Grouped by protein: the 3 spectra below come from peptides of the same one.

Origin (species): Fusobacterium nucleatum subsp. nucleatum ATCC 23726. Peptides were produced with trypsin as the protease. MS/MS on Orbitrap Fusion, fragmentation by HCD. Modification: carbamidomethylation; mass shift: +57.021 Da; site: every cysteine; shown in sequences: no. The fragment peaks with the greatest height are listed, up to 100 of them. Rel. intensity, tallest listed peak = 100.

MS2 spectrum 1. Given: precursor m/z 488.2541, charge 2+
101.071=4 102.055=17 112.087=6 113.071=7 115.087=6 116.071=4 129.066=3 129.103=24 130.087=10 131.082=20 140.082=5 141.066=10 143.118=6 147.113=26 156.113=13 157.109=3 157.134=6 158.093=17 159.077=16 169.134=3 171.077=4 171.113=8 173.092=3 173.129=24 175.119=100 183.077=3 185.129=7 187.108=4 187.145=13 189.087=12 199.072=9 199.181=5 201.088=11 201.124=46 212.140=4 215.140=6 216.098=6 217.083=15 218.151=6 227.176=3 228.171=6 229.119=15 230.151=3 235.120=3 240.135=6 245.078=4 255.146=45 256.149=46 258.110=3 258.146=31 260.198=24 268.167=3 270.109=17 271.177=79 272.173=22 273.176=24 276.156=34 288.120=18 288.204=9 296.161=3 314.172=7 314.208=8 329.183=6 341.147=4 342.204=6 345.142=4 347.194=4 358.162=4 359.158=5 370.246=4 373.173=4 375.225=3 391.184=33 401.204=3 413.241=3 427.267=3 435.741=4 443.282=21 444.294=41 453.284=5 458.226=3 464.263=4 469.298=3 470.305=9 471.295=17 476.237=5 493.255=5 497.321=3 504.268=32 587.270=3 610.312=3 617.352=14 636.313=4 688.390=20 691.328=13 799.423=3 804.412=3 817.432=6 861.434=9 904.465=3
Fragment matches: 147.11 (y1); 276.16 (y2); 391.18 (y3); 504.27 (y4); 617.35 (y5); 688.39 (y6); 817.43 (y7); 904.47 (y8); 159.08 (b2); 288.12 (b3); 359.16 (b4); 129.10 (y1-H2O); 130.09 (y1-NH3); 258.15 (y2-H2O); 373.17 (y3-H2O); 799.42 (y7-H2O); 141.07 (b2-H2O); 270.11 (b3-H2O); 341.15 (b4-H2O); 131.08 (a2); 296.16 (EAI-H2O internal); 314.17 (EAI internal); 342.20 (IID internal); 358.16 (IDE internal); 401.20 (SEAI internal); 413.24 (AIID internal); 102.06 (imm E)
Best hit: ASEAIIDEK
Est. probability: 99%
Runners-up: none

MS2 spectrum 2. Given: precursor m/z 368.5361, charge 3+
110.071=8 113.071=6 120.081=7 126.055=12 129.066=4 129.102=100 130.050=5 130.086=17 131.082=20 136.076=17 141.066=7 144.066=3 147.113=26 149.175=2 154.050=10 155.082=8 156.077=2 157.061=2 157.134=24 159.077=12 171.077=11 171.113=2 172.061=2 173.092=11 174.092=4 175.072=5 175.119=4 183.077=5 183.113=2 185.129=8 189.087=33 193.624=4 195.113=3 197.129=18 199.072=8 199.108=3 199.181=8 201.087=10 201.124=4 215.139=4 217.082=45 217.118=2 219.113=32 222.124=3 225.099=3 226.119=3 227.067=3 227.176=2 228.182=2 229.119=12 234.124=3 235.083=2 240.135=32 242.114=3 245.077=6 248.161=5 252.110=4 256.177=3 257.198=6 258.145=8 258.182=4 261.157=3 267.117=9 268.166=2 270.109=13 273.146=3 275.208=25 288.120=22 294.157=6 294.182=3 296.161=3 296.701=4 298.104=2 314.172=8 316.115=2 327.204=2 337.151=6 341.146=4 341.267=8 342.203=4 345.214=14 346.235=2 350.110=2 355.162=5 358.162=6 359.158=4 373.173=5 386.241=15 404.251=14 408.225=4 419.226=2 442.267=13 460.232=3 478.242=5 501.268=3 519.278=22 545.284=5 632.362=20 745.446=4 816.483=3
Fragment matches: 147.11 (y1); 275.21 (y2); 404.25 (y3); 519.28 (y4); 632.36 (y5); 745.45 (y6); 816.48 (y7); 159.08 (b2); 288.12 (b3); 359.16 (b4); 129.10 (y1-H2O); 130.09 (y1-NH3); 257.20 (y2-H2O); 258.18 (y2-NH3); 386.24 (y3-H2O); 193.62 (y3-H2O++); 501.27 (y4-H2O); 141.07 (b2-H2O); 270.11 (b3-H2O); 341.15 (b4-H2O); 131.08 (a2); 296.16 (EAI-H2O internal); 314.17 (EAI internal); 342.20 (IID internal); 355.16 (DEK-H2O internal); 358.16 (IDE internal); 373.17 (DEK internal)
Best hit: ASEAIIDEKK
Est. probability: 99%
Runners-up: none

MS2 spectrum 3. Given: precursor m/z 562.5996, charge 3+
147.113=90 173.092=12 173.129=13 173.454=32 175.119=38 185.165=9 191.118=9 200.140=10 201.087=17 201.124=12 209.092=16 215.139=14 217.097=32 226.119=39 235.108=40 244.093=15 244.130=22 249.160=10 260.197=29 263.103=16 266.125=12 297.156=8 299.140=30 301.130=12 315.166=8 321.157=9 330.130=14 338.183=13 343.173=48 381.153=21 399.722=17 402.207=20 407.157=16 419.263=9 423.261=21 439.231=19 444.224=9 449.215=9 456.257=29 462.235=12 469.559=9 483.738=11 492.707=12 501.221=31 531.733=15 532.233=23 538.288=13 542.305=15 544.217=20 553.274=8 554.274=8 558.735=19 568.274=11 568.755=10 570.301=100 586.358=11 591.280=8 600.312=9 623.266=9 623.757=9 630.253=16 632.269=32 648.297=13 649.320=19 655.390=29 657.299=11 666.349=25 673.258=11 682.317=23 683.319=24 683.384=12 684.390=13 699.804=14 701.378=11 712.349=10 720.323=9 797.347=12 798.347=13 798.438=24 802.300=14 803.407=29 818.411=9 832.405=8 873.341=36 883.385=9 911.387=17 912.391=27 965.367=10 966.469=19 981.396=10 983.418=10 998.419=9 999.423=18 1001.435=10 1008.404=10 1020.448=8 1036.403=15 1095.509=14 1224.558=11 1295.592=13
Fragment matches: 147.11 (y1); 260.20 (y2); 423.26 (y3); 538.29 (y4); 666.35 (y5); 803.41 (y6); 402.21 (y6++); 966.47 (y7); 483.74 (y7++); 1095.51 (y8); 1224.56 (y9); 1295.59 (y10); 648.30 (y10++); 712.35 (y11++); 263.10 (b2); 462.24 (b4); 591.28 (b5); 720.32 (b6); 883.39 (b7); 1020.45 (b8); 632.27 (b10++); 649.32 (y5-NH3); 444.22 (b4-H2O); 623.27 (b10-H2O++); 623.76 (b10-NH3++); 235.11 (a2); 315.17 (DKA internal); 330.13 (AEE internal); 381.15 (HQD internal); 407.16 (QDY internal); 544.22 (YHQD internal)
Best hit: FDKAEEYHQDYLK
Est. probability: 99%
Runners-up: none

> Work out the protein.
Multifunctional fusion protein (msrB, D5RDT2).

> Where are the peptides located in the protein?
FDKAEEYHQDYLK (314-326), ASEAIIDEK (340-348), ASEAIIDEKK (340-349).

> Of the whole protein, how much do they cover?
Together they cover 23 out of 494 residues (5%).